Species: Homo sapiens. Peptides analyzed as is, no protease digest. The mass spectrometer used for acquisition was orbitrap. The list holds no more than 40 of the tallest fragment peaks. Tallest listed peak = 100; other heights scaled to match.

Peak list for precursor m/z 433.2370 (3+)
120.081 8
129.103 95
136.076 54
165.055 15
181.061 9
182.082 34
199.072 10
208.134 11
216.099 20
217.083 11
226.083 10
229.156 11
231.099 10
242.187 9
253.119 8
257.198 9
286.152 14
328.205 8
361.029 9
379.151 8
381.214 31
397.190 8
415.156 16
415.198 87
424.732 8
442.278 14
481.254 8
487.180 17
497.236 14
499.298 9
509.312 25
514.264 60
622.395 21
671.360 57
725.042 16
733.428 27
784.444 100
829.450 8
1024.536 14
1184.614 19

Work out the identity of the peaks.
229.156 → y2
286.152 → b2
328.205 → y5(2+)
497.236 → b4-NH3
499.298 → y4
514.264 → b4
784.444 → y6

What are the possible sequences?
REIDERNRPL (very high)

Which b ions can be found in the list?
b2 and b4.